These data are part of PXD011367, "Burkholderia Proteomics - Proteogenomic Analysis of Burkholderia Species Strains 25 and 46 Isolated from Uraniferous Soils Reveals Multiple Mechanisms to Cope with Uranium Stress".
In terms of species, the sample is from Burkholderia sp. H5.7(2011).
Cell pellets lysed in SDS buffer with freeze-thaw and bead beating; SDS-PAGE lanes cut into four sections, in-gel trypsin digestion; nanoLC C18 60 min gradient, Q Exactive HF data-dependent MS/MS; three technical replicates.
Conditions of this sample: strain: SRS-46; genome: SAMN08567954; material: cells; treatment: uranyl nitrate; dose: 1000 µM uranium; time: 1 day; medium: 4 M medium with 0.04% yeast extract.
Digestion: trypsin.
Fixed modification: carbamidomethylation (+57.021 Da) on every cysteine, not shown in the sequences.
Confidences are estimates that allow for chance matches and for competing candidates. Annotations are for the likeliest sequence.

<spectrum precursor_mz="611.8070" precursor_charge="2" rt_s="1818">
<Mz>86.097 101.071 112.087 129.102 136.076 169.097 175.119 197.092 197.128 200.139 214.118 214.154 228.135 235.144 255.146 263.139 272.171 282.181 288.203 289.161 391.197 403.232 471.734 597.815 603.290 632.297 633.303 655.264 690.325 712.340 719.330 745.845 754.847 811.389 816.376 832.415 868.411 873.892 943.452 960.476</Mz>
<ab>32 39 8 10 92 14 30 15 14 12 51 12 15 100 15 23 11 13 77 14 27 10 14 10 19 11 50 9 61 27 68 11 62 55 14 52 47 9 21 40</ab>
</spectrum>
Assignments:
ion	m/z
y1+	175.12
y2+	288.20
y3+	403.23
y5+	632.30
y6+	719.33
y7+	832.42
y8+	960.48
b2+	263.14
b3+	391.20
y8-NH3+	943.45
y8-H2O++	471.73
a2+	235.14
precursor-NH3++	603.29
int. VQ-CO	200.14
int. VQ	228.14
imm L/I	86.10
imm Q	101.07
imm R-NH3	112.09
imm Y	136.08
Match: YVQISNDDIR, probability 0.99
Mods: none
Chemical formula: C52H83N15O19
Precursor error: +0.4 ppm
From protein: Cell division topological specificity factor (minE, A0A104J2H6)
Position in protein: 54-63